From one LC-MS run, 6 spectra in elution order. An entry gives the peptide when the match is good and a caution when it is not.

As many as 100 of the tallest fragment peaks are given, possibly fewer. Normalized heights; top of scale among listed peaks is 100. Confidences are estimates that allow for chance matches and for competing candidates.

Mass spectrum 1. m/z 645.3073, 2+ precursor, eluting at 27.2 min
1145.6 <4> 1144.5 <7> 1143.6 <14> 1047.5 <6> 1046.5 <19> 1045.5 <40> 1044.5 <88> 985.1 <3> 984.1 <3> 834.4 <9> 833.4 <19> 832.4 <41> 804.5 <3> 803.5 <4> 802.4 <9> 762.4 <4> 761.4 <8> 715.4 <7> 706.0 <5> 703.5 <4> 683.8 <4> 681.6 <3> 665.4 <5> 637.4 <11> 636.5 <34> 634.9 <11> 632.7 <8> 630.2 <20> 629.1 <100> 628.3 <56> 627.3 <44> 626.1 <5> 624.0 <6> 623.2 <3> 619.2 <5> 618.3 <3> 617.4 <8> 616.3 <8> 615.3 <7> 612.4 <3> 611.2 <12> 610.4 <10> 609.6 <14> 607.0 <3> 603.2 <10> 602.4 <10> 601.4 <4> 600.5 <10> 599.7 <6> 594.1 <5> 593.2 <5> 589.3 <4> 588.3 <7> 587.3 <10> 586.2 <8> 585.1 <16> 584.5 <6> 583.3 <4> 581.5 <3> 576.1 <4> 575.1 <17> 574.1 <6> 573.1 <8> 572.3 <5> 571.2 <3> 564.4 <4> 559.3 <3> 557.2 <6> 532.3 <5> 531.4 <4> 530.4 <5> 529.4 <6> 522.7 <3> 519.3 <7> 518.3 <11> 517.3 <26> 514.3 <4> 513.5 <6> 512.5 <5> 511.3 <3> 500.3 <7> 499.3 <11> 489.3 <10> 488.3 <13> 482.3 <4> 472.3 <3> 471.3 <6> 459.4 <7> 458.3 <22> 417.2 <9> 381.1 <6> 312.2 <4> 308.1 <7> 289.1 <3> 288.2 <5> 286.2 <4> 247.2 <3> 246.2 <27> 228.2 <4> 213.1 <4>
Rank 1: RAC(+71.04)GC(+57.02)AAAPDVK
How sure: moderate, 70%
Fragment annotation: b2 (228.2), y2 (246.2), y4 (458.3), y5 (529.4), y6 (600.5), y6 isotope (601.4), b5-NH3 (602.4), b5 (619.2), precursor-H2O++ (636.5), b7 (761.4), b7 isotope (762.4), b8 (832.4), b8 isotope (833.4), b10 (1044.5), b10 isotope (1045.5), b11 (1143.6), b11 isotope (1144.5)

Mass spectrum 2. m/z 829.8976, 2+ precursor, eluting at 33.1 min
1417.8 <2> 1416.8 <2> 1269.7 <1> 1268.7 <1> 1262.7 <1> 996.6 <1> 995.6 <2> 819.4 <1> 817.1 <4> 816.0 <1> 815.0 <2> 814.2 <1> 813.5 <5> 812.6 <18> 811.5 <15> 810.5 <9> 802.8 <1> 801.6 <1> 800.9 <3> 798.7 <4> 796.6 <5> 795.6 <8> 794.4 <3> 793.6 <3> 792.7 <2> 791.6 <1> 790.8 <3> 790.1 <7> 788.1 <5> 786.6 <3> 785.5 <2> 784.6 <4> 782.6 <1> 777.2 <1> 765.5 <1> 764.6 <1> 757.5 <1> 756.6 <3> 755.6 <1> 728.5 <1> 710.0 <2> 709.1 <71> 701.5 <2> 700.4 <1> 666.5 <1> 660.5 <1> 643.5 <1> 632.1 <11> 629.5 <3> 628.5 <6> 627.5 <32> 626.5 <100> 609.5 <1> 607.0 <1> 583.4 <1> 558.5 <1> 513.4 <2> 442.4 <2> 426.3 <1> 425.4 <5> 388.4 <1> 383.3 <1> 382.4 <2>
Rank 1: NQPGPP(+15.99)GPP(+15.99)GPP(+15.99)GSAGAR
How sure: low, 55%
Runners-up: NQPGPP(+15.99)GP(+15.99)PGPP(+15.99)GSAGAR (very low, 10%)
Fragment annotation (first sequence): y14++ (632.1), y16++ (709.1), y11 (995.6), y11 isotope (996.6), y16 (1416.8), y16 isotope (1417.8)

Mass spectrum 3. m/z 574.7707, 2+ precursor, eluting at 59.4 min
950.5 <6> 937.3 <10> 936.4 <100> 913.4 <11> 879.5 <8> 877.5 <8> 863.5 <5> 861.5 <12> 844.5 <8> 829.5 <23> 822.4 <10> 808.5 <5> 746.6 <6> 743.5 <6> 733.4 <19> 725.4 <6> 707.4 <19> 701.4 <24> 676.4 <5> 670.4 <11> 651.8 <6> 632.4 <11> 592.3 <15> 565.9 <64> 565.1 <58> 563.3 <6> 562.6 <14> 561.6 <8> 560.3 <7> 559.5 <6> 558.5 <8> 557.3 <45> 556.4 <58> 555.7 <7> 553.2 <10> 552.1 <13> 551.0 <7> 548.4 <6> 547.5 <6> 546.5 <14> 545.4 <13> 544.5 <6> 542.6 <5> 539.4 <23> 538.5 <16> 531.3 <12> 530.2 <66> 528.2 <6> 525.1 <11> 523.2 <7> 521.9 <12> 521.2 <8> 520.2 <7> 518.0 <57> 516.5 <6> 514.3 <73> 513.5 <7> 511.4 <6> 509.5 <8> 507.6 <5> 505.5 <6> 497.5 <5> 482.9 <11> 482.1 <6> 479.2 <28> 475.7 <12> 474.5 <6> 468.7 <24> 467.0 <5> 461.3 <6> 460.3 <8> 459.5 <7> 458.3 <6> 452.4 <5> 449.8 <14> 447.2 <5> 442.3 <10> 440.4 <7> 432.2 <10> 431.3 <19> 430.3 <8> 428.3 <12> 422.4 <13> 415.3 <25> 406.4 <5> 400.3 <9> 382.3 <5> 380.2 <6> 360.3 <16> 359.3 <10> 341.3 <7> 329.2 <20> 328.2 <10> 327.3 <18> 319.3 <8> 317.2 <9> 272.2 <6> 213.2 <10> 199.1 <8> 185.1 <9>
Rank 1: LVGGDN(+0.98)LC(+57.02)SGR
How sure: very high, 99%
Fragment annotation: a2 (185.1), b2 (213.2), y3 (319.3), b4 (327.3), b5 (442.3), y4 (479.2), precursor-H2O++ (565.9), y5 (592.3), b7 (670.4), y6 (707.4), y7 (822.4), y9 (936.4), y9 isotope (937.3)

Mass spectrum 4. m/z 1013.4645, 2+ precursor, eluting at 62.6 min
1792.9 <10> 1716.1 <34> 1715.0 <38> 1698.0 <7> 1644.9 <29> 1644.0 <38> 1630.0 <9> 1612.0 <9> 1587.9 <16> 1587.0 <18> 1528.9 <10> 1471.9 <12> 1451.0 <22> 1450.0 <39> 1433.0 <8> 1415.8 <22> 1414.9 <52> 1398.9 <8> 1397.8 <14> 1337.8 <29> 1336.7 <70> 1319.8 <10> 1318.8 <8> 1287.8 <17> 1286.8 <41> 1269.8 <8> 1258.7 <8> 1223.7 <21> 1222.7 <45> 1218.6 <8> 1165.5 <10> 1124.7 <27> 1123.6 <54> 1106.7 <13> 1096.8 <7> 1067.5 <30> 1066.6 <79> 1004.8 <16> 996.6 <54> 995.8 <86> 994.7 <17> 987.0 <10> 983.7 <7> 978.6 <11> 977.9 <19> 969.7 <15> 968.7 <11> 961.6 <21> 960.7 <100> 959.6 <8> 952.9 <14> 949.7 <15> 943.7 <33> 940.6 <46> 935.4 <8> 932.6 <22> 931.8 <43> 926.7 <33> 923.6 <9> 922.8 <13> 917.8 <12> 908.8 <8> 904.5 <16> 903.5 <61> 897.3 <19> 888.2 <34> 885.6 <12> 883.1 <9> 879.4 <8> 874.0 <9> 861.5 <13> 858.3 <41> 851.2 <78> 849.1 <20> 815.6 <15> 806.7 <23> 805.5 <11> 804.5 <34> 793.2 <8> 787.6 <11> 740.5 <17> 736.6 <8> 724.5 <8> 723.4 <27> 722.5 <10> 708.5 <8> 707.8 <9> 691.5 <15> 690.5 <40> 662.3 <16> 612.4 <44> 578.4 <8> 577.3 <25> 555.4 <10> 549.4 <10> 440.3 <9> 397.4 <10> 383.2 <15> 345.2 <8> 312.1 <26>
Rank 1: C(+71.04)HAGHLNGVYYQGGTYSK
How sure: moderate, 75%
Fragment annotation: b2 (312.1), b3 (383.2), y3 (397.4), b4 (440.3), a5 (549.4), y5 (555.4), b5 (577.3), b5 isotope (578.4), y6 (612.4), b6 (690.5), b6 isotope (691.5), y7-H2O (722.5), b13++ (736.6), y7 (740.5), b7-NH3 (787.6), b7 (804.5), b7 isotope (805.5), b15++ (815.6), y16++ (858.3), b8 (861.5), y8-H2O (885.6), y8 (903.5), y8 isotope (904.5), y17++ (926.7), b17++ (940.6), b9 (960.7), b9 isotope (961.6), precursor-H2O++ (1004.8), y9 (1066.6), y9 isotope (1067.5), b10-NH3 (1106.7), b10 (1123.6), b10 isotope (1124.7), y11 (1222.7), y11 isotope (1223.7), a11 (1258.7), b11-NH3 (1269.8), b11 (1286.8), b11 isotope (1287.8), y12-H2O (1318.8), y12 (1336.7), y12 isotope (1337.8), b12-NH3 (1397.8), b12-NH3 isotope (1398.9), b12 (1414.9), b12 isotope (1415.8), y13 (1450.0), y13 isotope (1451.0), b13 (1471.9), b14 (1528.9), y14 (1587.0), y14 isotope (1587.9), b15 (1630.0), y15 (1644.0), y15 isotope (1644.9), y16-NH3 (1698.0), y16 (1715.0), y16 isotope (1716.1), b16 (1792.9)

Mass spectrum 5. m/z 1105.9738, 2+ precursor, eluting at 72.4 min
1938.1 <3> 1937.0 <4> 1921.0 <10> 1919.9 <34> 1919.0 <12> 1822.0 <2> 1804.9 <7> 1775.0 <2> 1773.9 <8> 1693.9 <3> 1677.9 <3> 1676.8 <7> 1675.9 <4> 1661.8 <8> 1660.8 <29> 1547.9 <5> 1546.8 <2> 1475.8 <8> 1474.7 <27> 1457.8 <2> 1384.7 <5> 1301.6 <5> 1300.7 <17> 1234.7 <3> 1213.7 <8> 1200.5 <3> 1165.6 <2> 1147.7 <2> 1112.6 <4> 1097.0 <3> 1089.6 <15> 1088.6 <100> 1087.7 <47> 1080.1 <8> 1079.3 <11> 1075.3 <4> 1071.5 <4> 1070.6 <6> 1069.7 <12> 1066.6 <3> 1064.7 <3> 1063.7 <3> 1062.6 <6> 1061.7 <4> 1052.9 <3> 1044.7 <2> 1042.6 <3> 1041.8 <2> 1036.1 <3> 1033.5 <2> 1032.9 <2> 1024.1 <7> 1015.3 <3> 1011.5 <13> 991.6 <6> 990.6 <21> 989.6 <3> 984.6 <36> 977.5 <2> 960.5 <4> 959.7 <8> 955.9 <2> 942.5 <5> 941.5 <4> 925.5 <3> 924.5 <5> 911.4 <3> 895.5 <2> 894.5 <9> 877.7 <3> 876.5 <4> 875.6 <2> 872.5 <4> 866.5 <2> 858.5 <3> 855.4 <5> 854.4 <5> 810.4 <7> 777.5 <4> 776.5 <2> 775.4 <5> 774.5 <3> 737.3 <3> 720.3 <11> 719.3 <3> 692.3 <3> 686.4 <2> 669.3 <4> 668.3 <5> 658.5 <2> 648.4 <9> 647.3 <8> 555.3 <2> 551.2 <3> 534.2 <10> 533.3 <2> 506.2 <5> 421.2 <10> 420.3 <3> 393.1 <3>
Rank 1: QDGHLWC(+71.04)STTSNYEQDQK
How sure: moderate, 75%
Fragment annotation: b4-H2O (420.3), b4-NH3 (421.2), b5-H2O (533.3), b5-NH3 (534.2), y5 (647.3), b6-NH3 (720.3), y6 (810.4), b7-NH3 (894.5), b7-NH3 isotope (895.5), b7 (911.4), y7 (924.5), y7 isotope (925.5), y16++ (984.6), y8 (1011.5), y9 (1112.6), b10 (1200.5), y10 (1213.7), y11 (1300.7), y11 isotope (1301.6), b12-NH3 (1384.7), y12-NH3 (1457.8), y12 (1474.7), y12 isotope (1475.8), b13-H2O (1546.8), y13 (1660.8), y13 isotope (1661.8), b14-H2O (1675.9), b14-NH3 (1676.8), b14-NH3 isotope (1677.9), b14 (1693.9), y14 (1773.9), y14 isotope (1775.0), b15-NH3 (1804.9), b15 (1822.0), b16-H2O (1919.0), b16-NH3 (1919.9), b16-NH3 isotope (1921.0), b16 (1937.0), b16 isotope (1938.1)

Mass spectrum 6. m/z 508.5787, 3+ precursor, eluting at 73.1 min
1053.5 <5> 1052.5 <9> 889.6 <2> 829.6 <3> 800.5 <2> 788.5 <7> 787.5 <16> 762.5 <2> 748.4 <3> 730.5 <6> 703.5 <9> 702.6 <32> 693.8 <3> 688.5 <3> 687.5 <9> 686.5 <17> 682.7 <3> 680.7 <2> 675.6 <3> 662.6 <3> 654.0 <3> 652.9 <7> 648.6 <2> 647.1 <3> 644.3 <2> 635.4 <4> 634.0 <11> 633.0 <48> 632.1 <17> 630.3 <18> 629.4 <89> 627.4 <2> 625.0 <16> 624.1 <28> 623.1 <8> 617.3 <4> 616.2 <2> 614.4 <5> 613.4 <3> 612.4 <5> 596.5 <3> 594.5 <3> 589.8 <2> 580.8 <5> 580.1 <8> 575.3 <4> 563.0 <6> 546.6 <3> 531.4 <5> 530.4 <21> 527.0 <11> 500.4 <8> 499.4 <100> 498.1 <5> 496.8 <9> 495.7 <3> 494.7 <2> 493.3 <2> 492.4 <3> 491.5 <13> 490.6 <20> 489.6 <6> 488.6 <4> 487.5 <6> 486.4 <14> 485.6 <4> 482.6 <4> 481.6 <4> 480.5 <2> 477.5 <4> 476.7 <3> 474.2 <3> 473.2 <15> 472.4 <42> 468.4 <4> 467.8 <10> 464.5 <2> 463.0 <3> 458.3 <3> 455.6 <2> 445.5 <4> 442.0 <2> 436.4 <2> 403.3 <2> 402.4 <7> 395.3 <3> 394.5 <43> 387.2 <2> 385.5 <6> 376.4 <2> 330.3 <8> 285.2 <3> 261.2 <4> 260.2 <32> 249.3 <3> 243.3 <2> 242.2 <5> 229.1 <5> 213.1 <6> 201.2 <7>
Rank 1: C(+57.02)TLKPC(+71.04)DYPDIK
How sure: low, 55%
Fragment annotation: y2 (260.2), y4 (472.4), y4 isotope (473.2), b4-NH3 (486.4), b4-NH3 isotope (487.5), b8++ (527.0), b10-H2O++ (624.1), y10++ (632.1), b10++ (633.0), y5 (635.4), b8 (1052.5), b8 isotope (1053.5)

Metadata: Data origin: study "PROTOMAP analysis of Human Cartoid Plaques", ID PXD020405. Sample organism: Homo sapiens. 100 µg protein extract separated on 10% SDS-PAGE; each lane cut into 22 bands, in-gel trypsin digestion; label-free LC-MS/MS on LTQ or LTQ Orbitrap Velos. Sample details: material: carotid atherosclerotic plaque tissue; clinical group: carotid atherosclerosis; method: SDS-PAGE in-gel tryptic digest, label-free LC-MS/MS; fraction: gel band 1. Cleaved with trypsin. Method used for fragmentation: CID. Low-resolution MS/MS; allow 0.5 m/z on fragment masses.